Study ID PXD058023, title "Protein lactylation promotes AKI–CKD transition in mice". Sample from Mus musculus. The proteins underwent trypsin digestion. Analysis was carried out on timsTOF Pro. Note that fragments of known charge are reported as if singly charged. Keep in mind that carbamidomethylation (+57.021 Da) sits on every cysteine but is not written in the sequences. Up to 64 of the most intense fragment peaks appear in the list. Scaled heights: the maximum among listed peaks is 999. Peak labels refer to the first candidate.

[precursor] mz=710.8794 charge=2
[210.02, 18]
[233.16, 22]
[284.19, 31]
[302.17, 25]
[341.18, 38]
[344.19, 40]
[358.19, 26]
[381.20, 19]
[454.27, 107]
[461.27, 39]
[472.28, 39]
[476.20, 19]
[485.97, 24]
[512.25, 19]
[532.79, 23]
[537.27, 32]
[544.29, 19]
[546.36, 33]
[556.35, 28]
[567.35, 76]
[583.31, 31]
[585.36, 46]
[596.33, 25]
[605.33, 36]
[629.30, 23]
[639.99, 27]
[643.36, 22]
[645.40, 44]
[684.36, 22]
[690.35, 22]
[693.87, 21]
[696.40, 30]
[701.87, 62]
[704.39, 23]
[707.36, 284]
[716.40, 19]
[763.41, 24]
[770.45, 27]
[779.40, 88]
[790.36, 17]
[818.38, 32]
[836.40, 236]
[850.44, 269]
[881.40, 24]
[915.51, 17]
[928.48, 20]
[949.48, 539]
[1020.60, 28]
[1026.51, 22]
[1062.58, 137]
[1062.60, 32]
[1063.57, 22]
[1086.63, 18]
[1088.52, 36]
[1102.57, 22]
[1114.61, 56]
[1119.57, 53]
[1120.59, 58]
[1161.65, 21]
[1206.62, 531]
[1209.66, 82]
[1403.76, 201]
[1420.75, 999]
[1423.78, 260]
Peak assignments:
mz,ion
302.17,b3
341.18,b4-18
454.27,b5-18
472.28,b5
567.35,b6-18
585.36,b6
629.30,b10-17^2+
696.40,b7-18
701.87,precursor-18^2+
707.36,y4
818.38,y5-18
836.40,y5
949.48,y6
1062.58,y7
1102.57,y8-17
1114.61,b9
1119.57,y8
1206.62,y9
1420.75,precursor
Best hit: TLSGLLEWK(hib)CK
Match probability: 90%
Calculated mass: 1419.7432 Da
Precursor mass error: +0.7 ppm
Share of listed intensity explained: 63%
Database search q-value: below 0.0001
Protein: Heterogeneous nuclear ribonucleoprotein L-like (Hnrnpll, Q921F4)
Location: 545-555
Taxon: Mus musculus
Measured neutral mass: 1419.744 Da
Residues the ladder does not order: T1-L2, W8-K9, C10-K11